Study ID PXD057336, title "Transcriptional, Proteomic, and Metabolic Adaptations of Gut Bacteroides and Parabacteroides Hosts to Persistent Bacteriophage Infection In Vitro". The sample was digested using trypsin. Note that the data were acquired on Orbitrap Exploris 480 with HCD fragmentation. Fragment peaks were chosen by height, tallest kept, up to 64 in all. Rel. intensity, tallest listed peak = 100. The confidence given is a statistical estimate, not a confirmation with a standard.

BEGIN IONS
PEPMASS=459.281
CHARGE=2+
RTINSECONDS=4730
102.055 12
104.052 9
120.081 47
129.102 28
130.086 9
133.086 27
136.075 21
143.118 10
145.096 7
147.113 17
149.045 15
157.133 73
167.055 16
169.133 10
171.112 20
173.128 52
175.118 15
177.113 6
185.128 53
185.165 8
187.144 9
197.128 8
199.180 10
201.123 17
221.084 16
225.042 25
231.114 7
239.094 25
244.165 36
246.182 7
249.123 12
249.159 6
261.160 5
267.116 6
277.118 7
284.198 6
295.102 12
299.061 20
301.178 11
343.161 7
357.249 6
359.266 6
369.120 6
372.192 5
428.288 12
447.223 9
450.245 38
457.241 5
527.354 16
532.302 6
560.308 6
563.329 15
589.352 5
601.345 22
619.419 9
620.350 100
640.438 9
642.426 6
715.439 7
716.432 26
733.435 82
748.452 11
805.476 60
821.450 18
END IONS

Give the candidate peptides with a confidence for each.
ALLGLGFAR
Chance of being right: 95%

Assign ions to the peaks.
y1+	175.12
y4+	450.25
y5+	563.33
y6+	620.35
y7+	733.44
b2+	185.13
a2+	157.13
int(LLG)	284.20
imm F	120.08
Probable co-eluting peptide: EFIVALPK [z=2] - y1+ 147.11, y2+ 244.17, b2+ 277.12, y3+ 357.25, y4+ 428.29, y5+ 527.35, b5+ 560.31, y6+ 640.44